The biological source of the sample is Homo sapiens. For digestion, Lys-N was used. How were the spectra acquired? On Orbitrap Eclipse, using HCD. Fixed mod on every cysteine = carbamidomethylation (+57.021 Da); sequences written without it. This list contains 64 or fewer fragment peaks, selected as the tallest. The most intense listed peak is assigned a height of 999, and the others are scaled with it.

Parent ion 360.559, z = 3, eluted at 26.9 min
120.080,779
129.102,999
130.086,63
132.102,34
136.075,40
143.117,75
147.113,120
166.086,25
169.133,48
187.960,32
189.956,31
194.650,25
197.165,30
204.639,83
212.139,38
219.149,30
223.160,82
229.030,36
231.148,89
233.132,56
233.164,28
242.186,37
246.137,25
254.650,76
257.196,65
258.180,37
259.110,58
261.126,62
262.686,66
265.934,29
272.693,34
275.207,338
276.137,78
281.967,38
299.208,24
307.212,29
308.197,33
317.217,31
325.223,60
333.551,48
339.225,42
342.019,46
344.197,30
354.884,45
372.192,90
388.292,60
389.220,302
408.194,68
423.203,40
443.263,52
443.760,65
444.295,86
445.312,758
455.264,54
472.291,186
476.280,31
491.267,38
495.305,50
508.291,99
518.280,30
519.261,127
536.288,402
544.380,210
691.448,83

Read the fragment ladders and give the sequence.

Since the precursor at m/z 360.559 has charge 3+, its neutral mass is 1078.655 Da.

y series, read from the C-terminus, beginning at water plus a proton (19.018):
y1 147.113: +128.095 = K
y2 275.207: +128.094 = K
y3 388.292: +113.085 = L/I
y4 445.312: +57.020 = G
y5 544.380: +99.068 = V
y6 691.448: +147.068 = F
The last y ion falls 388.21 short of MH+, which corresponds to a gap that this step does not resolve

Stepping through the b ions from the N-terminus, beginning from a proton (1.007):
b2 276.137: +275.130 = a mass that would fit F + Q, or K + M(+15.99)
b3 389.220: +113.083 = L/I
b4 536.288: +147.068 = F

Partial sequence: [gap 275.130]LFVGLKK. Each L may be isoleucine.

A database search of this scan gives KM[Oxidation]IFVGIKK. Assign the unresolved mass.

275.130 Da is KM[Oxidation], whose residues add up to 275.130.
Peptide mass: 1078.657 Da (calculated).

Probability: 99%
Fragment annotation:
immonium F	120.08
y1-H2O	129.10
y1-NH3	130.09
y1	147.11
y3^2+	194.65
b2-CH4SO	212.14
y4^2+	223.16
internal M[Oxidation]I-CO	233.13
internal IK	242.19
y2-H2O	257.20
y2-NH3	258.18
b2-NH3	259.11
internal M[Oxidation]I	261.13
y5^2+	272.69
y2	275.21
b2	276.14
internal GIK	299.21
b3-CH4SO	325.22
prec-CH4SO^3+	339.23
prec-NH3^3+	354.88
b3-NH3	372.19
y3	388.29
b3	389.22
internal M[Oxidation]IF	408.19
y4	445.31
b4-CH4SO	472.29
a4	508.29
b4-H2O	518.28
b4-NH3	519.26
b4	536.29
y5	544.38
y6	691.45